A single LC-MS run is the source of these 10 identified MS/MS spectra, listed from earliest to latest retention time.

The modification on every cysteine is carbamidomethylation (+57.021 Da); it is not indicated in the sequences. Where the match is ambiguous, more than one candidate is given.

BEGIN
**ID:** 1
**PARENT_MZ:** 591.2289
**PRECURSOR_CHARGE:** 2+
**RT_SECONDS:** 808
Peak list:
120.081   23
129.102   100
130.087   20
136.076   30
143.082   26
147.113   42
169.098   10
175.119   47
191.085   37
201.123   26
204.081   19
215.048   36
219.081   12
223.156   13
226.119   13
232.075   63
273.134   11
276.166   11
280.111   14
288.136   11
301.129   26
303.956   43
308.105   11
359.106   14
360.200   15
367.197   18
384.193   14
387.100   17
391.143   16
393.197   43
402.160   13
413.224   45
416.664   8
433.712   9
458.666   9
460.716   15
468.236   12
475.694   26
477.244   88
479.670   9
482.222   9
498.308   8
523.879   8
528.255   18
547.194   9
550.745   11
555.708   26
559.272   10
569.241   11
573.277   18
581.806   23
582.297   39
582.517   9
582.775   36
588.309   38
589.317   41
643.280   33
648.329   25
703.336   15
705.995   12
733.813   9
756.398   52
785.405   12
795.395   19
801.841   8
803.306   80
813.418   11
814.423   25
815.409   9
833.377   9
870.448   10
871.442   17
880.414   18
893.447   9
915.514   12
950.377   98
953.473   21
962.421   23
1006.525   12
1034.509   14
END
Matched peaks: imm(F) at 120.08, y1 at 175.12, a2 at 204.08, b2 at 232.08, y2 at 276.17, y6++ at 402.16, y3 at 413.22, y7++ at 475.69, y4 at 528.26, y8-NH3++ at 547.19, y8++ at 555.71, y5 at 643.28, y6 at 803.31, y7 at 950.38
Peptide: ACFCDDHTR
P(correct): 0.99
PTMs: only the fixed ones | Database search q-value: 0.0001 | From protein: Zinc finger protein 330 (ZNF330, Q9Y3S2) | Position in protein: 191-199 | Order not shown by the fragments: none

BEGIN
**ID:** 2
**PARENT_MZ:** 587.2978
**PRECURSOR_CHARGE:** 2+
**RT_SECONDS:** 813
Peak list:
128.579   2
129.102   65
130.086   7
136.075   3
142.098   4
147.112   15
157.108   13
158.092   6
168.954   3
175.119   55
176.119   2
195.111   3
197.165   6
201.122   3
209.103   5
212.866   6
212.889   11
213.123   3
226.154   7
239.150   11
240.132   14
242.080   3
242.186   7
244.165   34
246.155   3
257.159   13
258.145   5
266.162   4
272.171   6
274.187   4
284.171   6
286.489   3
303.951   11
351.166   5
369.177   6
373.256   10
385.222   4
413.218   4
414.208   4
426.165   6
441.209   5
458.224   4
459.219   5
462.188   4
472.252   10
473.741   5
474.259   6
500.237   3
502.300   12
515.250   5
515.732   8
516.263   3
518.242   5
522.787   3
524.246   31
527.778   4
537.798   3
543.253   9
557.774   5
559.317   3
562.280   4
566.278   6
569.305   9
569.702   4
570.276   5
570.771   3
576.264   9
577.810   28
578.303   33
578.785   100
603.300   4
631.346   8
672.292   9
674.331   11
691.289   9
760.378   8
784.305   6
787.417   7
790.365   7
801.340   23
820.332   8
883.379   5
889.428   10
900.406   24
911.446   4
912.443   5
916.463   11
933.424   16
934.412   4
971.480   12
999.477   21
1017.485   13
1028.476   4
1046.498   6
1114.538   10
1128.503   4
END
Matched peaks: y1-H2O at 157.11, y1-NH3 at 158.09, y1 at 175.12, y2-NH3 at 257.16, y2 at 274.19, y3 at 373.26, b3 at 414.21, b8++ at 500.24, y4 at 502.30, b4 at 543.25, p-NH3++ at 578.79, y5 at 631.35, b5 at 672.29, y6 at 760.38, b6-NH3 at 784.31, b6 at 801.34, b7-NH3 at 883.38, y7 at 889.43, b7 at 900.41, a8 at 971.48, b8 at 999.48, y8 at 1017.49
Peptide: RQEEEEVVR
P(correct): 0.99
PTMs: none | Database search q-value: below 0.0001 | From protein: YTH domain-containing family protein 1 (YTHDF1, Q9BYJ9) | Position in protein: 542-550 | Order not shown by the fragments: none

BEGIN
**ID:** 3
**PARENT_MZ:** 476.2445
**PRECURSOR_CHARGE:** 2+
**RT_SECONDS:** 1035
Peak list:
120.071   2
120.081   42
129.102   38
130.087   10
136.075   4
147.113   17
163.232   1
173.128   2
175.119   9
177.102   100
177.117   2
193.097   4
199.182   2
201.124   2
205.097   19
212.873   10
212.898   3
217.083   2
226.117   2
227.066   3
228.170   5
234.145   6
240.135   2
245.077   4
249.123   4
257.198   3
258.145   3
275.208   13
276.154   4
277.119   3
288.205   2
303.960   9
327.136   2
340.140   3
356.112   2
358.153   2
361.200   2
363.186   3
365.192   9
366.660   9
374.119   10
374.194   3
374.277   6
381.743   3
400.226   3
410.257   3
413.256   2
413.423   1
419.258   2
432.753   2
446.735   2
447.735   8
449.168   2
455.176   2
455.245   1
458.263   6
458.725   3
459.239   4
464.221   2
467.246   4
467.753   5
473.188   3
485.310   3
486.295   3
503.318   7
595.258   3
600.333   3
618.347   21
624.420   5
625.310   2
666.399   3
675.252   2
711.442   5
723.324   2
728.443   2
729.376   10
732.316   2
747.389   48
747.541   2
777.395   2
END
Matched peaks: imm(F) at 120.08, y1-H2O at 129.10, y1-NH3 at 130.09, y1 at 147.11, a2 at 177.10, b2 at 205.10, internal ED-CO at 217.08, internal ED-H2O at 227.07, internal VK at 228.17, internal ED at 245.08, internal FE-CO at 249.12, y2-H2O at 257.20, y2 at 275.21, internal FE at 277.12, internal EDE-H2O at 356.11, y6-H2O++ at 365.19, internal EDE at 374.12, y6++ at 374.19, y3 at 374.28, y7++ at 447.74, b4 at 449.17, internal EDEV at 473.19, y4-H2O at 485.31, y4-NH3 at 486.30, y4 at 503.32, y5-H2O at 600.33, y5 at 618.35, y6-H2O at 729.38, y6 at 747.39
Peptide: GFEDEVKK
P(correct): 0.99
PTMs: none | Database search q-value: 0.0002 | From protein: eIF5-mimic protein 2 (BZW1, Q7L1Q6) | Position in protein: 127-134 | Order not shown by the fragments: none

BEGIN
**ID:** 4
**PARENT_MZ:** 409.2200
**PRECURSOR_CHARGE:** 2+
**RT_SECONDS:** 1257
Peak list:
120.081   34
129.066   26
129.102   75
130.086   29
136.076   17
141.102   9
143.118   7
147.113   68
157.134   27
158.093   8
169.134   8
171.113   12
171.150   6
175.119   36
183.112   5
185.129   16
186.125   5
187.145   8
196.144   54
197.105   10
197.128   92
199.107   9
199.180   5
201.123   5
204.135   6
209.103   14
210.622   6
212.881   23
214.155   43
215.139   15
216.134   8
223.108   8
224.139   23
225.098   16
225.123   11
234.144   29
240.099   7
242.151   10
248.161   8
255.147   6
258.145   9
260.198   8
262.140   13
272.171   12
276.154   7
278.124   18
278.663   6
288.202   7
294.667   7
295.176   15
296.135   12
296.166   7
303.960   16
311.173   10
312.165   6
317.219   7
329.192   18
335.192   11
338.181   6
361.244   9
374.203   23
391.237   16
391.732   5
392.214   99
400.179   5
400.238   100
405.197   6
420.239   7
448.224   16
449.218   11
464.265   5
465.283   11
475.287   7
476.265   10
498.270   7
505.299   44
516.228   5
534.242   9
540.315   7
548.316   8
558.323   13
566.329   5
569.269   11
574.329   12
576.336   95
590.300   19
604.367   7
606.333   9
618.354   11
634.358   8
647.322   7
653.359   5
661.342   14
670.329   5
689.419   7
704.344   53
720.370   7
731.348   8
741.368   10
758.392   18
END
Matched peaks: y1-H2O at 129.10, y1-NH3 at 130.09, a2 at 143.12, y1 at 147.11, b2 at 171.11, y2-H2O at 258.15, y2 at 276.15, y3 at 405.20, y4-H2O at 516.23, y4 at 534.24, y5 at 647.32, y6 at 704.34
Peptide: IGLEEEK
P(correct): 0.90
PTMs: none | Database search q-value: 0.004 | From protein: Tyrosine-protein phosphatase non-receptor type 2 (PTPN2, P17706) | Position in protein: 318-324 | Order not shown by the fragments: none
Looks chimeric with: QIALGTSK/2 at m/z 409.24, with y2 at 234.14, b2 at 242.15, y3 at 335.19, y4 at 392.21, y5 at 505.30, y6 at 576.34, y7 at 689.42

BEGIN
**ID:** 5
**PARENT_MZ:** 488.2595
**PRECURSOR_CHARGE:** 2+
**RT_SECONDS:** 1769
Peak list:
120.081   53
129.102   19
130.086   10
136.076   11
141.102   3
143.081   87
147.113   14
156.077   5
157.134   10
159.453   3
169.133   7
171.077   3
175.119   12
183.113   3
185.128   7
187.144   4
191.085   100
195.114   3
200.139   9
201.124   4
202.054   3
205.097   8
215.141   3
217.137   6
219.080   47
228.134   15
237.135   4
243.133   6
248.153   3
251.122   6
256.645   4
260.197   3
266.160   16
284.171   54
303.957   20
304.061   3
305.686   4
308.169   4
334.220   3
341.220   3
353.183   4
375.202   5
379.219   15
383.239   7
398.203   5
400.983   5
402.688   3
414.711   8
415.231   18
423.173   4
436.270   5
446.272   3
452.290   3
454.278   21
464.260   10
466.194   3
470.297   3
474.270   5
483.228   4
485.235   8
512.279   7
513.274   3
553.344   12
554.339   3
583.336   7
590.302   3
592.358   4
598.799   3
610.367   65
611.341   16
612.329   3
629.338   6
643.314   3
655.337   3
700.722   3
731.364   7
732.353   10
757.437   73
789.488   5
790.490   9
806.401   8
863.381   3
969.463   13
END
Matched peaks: imm(F) at 120.08, y1-H2O at 129.10, y1-NH3 at 130.09, y1 at 147.11, a2 at 191.09, internal FG at 205.10, b2 at 219.08, internal GVA at 228.13, internal VH at 237.14, y2-H2O at 266.16, y2 at 284.17, y6++ at 305.69, internal AVH at 308.17, internal FGVA at 375.20, y7++ at 379.22, y3 at 383.24, b4 at 423.17, y4 at 454.28, y5 at 553.34, y6 at 610.37, y7 at 757.44
Peptide: SMFGVAVHK
P(correct): 0.99
PTMs: none | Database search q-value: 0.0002 | From protein: Kelch-like protein 41 (KLHL41, O60662) | Position in protein: 486-494 | Order not shown by the fragments: S1-M2

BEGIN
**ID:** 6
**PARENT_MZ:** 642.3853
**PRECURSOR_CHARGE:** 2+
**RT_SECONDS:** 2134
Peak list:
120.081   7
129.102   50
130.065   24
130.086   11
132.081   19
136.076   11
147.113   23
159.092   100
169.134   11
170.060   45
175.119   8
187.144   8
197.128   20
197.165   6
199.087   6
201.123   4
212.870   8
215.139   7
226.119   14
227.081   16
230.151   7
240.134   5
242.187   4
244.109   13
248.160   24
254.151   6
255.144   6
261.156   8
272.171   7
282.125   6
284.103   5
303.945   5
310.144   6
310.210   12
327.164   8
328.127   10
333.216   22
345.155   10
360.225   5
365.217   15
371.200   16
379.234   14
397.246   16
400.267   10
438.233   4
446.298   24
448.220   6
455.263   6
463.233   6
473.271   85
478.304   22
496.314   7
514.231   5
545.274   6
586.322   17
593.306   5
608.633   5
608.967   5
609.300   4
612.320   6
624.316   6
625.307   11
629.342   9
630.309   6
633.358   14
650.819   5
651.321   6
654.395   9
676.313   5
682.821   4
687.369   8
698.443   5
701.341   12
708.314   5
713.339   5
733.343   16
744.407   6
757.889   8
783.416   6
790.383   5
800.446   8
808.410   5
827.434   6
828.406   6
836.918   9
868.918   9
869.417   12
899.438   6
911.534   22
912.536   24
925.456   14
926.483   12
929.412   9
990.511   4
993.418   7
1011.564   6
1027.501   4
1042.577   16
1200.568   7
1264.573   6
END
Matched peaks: y1-H2O at 129.10, y1-NH3 at 130.09, y1 at 147.11, b2 at 242.19, y2 at 261.16, y3 at 360.23, y5 at 586.32, y6 at 687.37, b6 at 698.44, y7 at 800.45, y9 at 1042.58
Peptide: KIEILTPEVNK
P(correct): 0.90
PTMs: none | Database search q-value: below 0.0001 | From protein: Pre-mRNA-splicing factor 18 (PRPF18, Q99633) | Position in protein: 111-121 | Order not shown by the fragments: K1-I2, E3-I4, P7-E8

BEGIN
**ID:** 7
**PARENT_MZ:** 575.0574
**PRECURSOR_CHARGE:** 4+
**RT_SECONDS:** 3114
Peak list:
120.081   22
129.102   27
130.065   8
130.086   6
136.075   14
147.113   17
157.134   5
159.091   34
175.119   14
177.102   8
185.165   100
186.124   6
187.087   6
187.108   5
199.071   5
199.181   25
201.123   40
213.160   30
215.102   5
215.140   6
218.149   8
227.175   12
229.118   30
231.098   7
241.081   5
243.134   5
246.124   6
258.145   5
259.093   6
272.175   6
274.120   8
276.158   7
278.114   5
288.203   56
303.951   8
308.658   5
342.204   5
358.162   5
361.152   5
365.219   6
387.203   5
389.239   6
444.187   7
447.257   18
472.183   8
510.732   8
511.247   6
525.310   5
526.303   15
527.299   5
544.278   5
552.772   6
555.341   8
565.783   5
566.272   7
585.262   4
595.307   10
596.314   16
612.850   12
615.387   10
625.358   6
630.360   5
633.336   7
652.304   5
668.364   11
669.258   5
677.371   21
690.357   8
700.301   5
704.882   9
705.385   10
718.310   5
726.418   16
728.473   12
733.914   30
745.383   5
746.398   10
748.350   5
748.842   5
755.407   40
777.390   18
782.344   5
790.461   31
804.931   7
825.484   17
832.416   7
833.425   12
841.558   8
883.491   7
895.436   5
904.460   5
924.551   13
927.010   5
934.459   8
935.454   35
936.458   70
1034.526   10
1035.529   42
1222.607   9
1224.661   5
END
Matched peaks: y1-H2O at 129.10, y1-NH3 at 130.09, y1 at 147.11, imm(W) at 159.09, a2 at 201.12, b2 at 229.12, y2-H2O at 258.15, y2 at 276.16, b3 at 358.16, internal SSW at 361.15, internal SWL at 387.20, y3 at 389.24, y4 at 526.30, y14+++ at 527.30, y10++ at 555.34, y11++ at 612.85, y5 at 625.36, y12-H2O++ at 668.36, y12++ at 677.37, y18+++ at 690.36, b6-H2O at 700.30, b6 at 718.31, y6 at 726.42, y13++ at 733.91, b14-H2O++ at 777.39, y14++ at 790.46, y7 at 825.48, y15++ at 883.49, y8 at 924.55, y16++ at 927.01
Peptide: VEESSWLIEDGKVVTVHLEK
P(correct): 0.99
PTMs: none | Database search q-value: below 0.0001 | From protein: Nuclear migration protein nudC (NUDC, Q9Y266) | Position in protein: 228-247 | Order not shown by the fragments: V1-E2, G11-K12

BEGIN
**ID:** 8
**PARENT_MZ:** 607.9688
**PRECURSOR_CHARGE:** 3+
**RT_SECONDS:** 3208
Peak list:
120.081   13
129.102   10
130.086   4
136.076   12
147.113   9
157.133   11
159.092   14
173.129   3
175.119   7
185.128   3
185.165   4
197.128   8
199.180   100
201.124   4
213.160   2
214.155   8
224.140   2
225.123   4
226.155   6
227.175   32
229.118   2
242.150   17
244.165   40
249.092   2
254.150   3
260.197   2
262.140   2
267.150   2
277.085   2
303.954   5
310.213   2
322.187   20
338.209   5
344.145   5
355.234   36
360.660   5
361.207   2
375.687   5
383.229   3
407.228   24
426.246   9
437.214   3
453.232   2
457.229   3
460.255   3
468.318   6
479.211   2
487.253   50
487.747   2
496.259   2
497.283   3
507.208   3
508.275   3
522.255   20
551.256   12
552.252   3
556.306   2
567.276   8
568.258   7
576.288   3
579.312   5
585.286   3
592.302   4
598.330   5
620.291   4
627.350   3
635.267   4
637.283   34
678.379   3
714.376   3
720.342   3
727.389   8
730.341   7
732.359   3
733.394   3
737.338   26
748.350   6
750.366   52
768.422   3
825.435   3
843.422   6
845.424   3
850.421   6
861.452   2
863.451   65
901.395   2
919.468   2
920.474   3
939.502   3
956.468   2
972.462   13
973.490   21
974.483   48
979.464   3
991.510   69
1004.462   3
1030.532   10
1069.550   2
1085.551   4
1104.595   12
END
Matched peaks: imm(F) at 120.08, imm(W) at 159.09, y1 at 175.12, y2 at 322.19, y5-NH3++ at 360.66, y3 at 437.21, y4 at 551.26, b5 at 556.31, b6 at 627.35, b7 at 714.38, y5 at 737.34, b8 at 843.42, y6 at 850.42, b9 at 972.46, y7 at 979.46, b10 at 1085.55
Peptide: KALDQASEEIWNDFR
P(correct): 0.90
PTMs: none | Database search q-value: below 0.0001 | From protein: Methionine aminopeptidase 2 (METAP2, P50579) | Position in protein: 156-170 | Order not shown by the fragments: K1-Q5

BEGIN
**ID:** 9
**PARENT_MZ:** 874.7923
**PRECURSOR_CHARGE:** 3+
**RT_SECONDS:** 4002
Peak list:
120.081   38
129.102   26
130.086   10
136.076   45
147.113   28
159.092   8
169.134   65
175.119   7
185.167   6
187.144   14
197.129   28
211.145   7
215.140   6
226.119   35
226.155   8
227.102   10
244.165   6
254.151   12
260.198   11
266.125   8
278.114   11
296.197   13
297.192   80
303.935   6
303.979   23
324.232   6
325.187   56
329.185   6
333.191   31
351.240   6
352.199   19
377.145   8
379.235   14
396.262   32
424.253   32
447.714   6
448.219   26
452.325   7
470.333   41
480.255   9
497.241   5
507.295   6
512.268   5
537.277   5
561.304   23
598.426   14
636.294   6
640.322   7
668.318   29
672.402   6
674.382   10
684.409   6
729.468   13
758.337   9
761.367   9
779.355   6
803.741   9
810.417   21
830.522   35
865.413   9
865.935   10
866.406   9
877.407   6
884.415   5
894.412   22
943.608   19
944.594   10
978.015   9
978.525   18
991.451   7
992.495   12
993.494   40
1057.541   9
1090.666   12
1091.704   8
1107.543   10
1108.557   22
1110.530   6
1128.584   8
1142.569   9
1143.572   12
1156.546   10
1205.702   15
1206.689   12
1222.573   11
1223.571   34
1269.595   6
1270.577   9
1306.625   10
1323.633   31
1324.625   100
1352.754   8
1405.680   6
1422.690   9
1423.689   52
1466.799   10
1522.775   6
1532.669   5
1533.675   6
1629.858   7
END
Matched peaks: imm(F) at 120.08, y1-H2O at 129.10, y1-NH3 at 130.09, imm(Y) at 136.08, y1 at 147.11, y3++ at 187.14, b2-H2O at 197.13, b2 at 215.14, y2 at 260.20, b3 at 352.20, internal NFD at 377.15, b8++ at 447.71, y4-H2O at 452.33, y4 at 470.33, b4 at 480.26, b9++ at 497.24, b5 at 537.28, y5 at 598.43, a6 at 640.32, b6 at 668.32, y6 at 729.47, b13-NH3++ at 758.34, y7 at 830.52, b8 at 894.41, y8 at 943.61, y16++ at 978.02, y16++ iso1 at 978.53, b9 at 993.49, y9 at 1090.67, b10 at 1156.55, y10 at 1205.70, b11 at 1270.58, y11 at 1352.75, y12 at 1466.80, b13 at 1532.67, b13 iso1 at 1533.68, y13 at 1629.86
Peptide: TLHQGMPEVYNFDFITMKPILK
P(correct): 0.99
PTMs: none | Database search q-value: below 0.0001 | From protein: Phospholipase B-like 1 (PLBD1, Q6P4A8) | Position in protein: 528-549 | Order not shown by the fragments: T1-L2, P7-E8

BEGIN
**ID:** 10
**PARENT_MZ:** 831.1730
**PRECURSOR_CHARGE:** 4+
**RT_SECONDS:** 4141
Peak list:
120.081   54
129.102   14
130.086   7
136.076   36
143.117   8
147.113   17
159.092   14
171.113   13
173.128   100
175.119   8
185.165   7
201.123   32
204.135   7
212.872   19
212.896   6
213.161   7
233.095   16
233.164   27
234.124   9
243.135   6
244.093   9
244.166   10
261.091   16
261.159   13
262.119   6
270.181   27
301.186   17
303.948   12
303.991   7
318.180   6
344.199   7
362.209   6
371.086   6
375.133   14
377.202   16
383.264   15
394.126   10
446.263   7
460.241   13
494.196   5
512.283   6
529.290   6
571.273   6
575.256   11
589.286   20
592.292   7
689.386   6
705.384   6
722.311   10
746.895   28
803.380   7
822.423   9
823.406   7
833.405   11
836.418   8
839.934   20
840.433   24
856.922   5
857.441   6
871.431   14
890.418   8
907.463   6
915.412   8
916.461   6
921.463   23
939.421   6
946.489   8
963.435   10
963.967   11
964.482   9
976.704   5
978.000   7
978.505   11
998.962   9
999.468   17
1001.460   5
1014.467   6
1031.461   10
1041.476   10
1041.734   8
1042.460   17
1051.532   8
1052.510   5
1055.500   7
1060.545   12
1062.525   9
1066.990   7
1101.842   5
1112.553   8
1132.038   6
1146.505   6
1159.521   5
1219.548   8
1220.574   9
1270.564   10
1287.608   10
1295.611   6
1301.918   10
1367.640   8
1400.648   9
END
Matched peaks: imm(F) at 120.08, y1-H2O at 129.10, y1-NH3 at 130.09, imm(Y) at 136.08, y1 at 147.11, imm(W) at 159.09, y2 at 204.14, y4 at 446.26, b12++ at 689.39, b13++ at 746.90, b14++ at 839.93, b14++ iso1 at 840.43, b15++ at 921.46, y16-H2O++ at 963.97, b16++ at 978.00, b16++ iso1 at 978.51, b17++ at 1051.53, y10 at 1060.55, y11 at 1220.57, y12 at 1367.64
Peptide: RRPVVVEPISDEDWYLFCGDTVEILEGK
P(correct): 0.90
PTMs: only the fixed ones | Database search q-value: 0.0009 | From protein: Large ribosomal subunit protein uL24m (MRPL24, Q96A35) | Position in protein: 41-68 | Order not shown by the fragments: R1-E12, G19-I24, L25-E26

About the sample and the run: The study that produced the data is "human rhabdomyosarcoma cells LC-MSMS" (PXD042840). The sample comes from Homo sapiens. Recorded for this sample: run type: blank. The protease here was trypsin. The measurements used Q Exactive HF as the mass spectrometer and HCD for fragmentation.